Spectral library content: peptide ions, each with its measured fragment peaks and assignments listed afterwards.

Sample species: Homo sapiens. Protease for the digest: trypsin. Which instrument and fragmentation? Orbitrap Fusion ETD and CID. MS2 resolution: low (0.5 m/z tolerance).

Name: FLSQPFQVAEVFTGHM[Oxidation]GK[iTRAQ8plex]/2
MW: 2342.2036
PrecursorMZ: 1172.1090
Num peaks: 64
849.42 135 y5+
875.45 66
886.47 90
902.53 141
903.30 78
934.48 431 y14++
935.01 260
935.44 101
950.50 194 y6+
951.55 98 y6+ M+1
953.57 68
985.54 79
1007.55 63
1018.49 74 b9+
1023.24 83
1033.61 137
1037.60 75
1042.11 217 y16++
1042.55 134
1064.63 74
1068.60 91
1079.08 92
1097.61 352 y7+
1098.54 245 y7+ M+1
1105.09 65
1113.57 67
1121.23 74
1122.46 114
1123.07 96
1125.01 176
1125.50 91
1126.38 83
1131.58 118
1132.60 135
1135.04 114
1135.58 203
1136.64 79
1139.62 69
1140.11 710
1140.63 999
1141.13 161
1144.60 85
1145.59 124
1147.72 138 b10+
1150.12 82
1153.58 353
1154.10 94
1154.55 423
1155.47 64
1160.18 123
1196.69 160 y8+
1197.60 84 y8+ M+1
1246.57 70 b11+
1267.76 77
1300.99 67
1325.60 125 y9+
1326.74 77 y9+ M+1
1332.70 94
1333.78 91
1396.70 210 y10+
1397.77 169 y10+ M+1
1495.74 91 y11+
1496.79 78 y11+ M+1
1867.93 84 y14+
Confidence in the match: 99%

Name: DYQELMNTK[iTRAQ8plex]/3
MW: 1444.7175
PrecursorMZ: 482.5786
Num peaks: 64
163.15 183
166.21 176
201.27 92
219.26 111
221.24 95
251.19 298 a2+
266.23 156
279.16 279 b2+
323.26 362
324.78 186
333.74 264
334.24 99
376.24 199
379.31 119
384.24 165
390.27 118
390.81 104
399.29 149 y4++
407.26 97 b3+
415.25 88
415.76 106
416.27 90
416.80 102
422.34 105
424.83 93
429.82 113
430.33 135
430.82 157
431.31 184
431.83 86
438.29 122
446.80 98
447.30 118
447.79 118 b7++
451.39 390 y1+
452.30 96 y1+ M+1
462.22 106
464.27 399
464.86 122
465.29 319
469.88 103
470.80 766
471.28 286
471.65 109
472.10 89
472.79 819
473.28 999
473.78 995
474.28 976
474.73 140
475.90 112
476.30 120
498.23 127 b8++
511.30 270
511.82 148
536.22 95 b4+
566.81 121
575.36 572
575.82 340
576.33 155
584.37 87 y7++
649.30 152 b5+
780.34 223 b6+
800.44 103
Confidence in the match: 99%

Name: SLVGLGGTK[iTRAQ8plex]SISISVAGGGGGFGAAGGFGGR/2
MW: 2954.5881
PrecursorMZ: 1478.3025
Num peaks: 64
621.32 95 y7+
749.40 121 y9+
881.58 109
953.49 111 y11+
1010.51 124 y12+
1067.49 167 y13+
1082.08 92
1117.63 227 b9+
1118.77 132 b9+ M+1
1124.52 133 y14+
1125.50 126
1136.55 103
1181.58 826 y15+
1182.52 397 y15+ M+1
1183.56 84
1186.72 146 b10-H2O+
1204.72 122 b10+
1205.76 107 b10+ M+1
1235.16 101
1243.60 130 y26++
1244.14 259
1244.68 233
1252.53 872 y16+
1253.59 478 y16+ M+1
1254.69 118
1299.72 165 b11-H2O+
1300.74 234 b11-NH3+
1317.81 314 b11+
1318.77 185 b11+ M+1
1328.80 269 y28++
1329.21 275
1329.71 215
1351.63 230 y17+
1352.63 193 y17+ M+1
1369.71 91
1378.21 107 y29++
1378.72 174
1379.16 111
1387.83 96 b12-NH3+
1405.79 100
1425.34 171
1438.65 999 y18+
1439.70 765 y18+ M+1
1440.20 93
1440.66 246
1460.74 129
1499.90 154 b13-H2O+
1500.86 96
1517.87 271 b13+
1518.87 219 b13+ M+1
1551.73 233 y19+
1621.82 94
1638.79 595 y20+
1639.72 467 y20+ M+1
1640.19 125
1640.78 245
1704.06 116 b15+
1704.98 135 b15+ M+1
1705.90 114
1752.86 203
1775.92 188
1838.88 277 y22+
1839.94 419
1840.92 198
Confidence in the match: 99%